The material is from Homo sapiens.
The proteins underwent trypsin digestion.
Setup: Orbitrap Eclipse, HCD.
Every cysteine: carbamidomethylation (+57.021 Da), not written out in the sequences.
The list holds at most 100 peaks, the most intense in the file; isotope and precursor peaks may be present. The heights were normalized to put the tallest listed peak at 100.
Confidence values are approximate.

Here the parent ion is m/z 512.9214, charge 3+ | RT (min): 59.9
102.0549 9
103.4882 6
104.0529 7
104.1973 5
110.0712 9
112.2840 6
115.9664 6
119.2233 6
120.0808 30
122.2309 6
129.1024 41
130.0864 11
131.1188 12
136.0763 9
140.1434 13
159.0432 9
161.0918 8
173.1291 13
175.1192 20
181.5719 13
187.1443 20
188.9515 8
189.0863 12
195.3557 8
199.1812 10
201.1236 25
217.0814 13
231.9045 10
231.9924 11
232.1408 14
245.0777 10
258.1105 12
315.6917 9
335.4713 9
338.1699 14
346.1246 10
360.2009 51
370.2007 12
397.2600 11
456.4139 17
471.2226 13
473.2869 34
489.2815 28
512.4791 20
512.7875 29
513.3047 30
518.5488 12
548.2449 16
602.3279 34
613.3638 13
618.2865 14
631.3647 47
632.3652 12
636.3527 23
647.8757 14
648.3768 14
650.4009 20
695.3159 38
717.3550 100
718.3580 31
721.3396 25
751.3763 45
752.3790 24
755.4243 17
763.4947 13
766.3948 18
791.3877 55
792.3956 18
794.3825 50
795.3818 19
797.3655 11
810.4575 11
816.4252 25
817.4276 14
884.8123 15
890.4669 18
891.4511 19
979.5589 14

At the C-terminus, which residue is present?
It is arginine (R).

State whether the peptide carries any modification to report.
None.

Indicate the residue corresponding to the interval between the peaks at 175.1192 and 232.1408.
The match is glycine (G): gap 57.0216, residue mass 57.0215.

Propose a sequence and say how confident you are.
MKGQEFVDEIQGR - 99%

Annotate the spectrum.
102.0549 = E immonium | 104.0529 = M immonium | 120.0808 = F immonium | 175.1192 = y(1) | 232.1408 = y(2) | 360.2009 = y(3) | 473.2869 = y(4) | 602.3279 = y(5) | 717.3550 = y(6) | 718.3580 = y(6) isotope | 721.3396 = b(6) | 816.4252 = y(7) | 817.4276 = y(7) isotope

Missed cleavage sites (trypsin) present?
Missed cleavages: 1; C-terminal to K2.

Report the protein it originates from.
Baculoviral IAP repeat-containing protein 2 (BIRC2, Q13490), residues 339 to 351.